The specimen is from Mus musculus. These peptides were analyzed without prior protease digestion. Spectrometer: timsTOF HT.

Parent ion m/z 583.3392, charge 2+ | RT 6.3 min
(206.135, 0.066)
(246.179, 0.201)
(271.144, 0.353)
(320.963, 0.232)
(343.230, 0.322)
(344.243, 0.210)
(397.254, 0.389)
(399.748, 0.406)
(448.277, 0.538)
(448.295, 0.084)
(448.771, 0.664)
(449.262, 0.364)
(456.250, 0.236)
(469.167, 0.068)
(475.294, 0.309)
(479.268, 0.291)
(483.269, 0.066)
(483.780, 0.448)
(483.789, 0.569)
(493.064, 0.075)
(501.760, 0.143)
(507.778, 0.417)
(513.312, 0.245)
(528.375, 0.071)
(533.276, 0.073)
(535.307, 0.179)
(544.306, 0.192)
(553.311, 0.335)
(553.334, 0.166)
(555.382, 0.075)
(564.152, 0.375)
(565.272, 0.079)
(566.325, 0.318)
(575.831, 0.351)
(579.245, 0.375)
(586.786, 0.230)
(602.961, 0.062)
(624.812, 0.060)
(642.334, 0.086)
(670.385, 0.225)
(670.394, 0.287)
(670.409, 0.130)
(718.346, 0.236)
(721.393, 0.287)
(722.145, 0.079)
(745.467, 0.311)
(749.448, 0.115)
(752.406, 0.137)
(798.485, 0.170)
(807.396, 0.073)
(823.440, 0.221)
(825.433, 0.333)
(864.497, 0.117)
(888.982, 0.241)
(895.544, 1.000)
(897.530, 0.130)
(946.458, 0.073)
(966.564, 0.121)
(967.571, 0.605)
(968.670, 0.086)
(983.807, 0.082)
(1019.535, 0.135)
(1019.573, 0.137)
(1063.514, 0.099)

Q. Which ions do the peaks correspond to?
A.
- y2, 246.179
- b3, 271.144
- y3, 343.230
- y8^2+, 399.748
- y9^2+, 448.277
- b5-17, 479.268
- y10^2+, 483.789
- b6-18, 535.307
- b6, 553.311
- y7, 670.385
- b8, 752.406
- y8, 798.485
- b9, 823.440
- y9, 895.544
- y10, 966.564
- b11, 1019.573

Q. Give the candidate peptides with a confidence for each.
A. AQAPKGAQAPVK - confident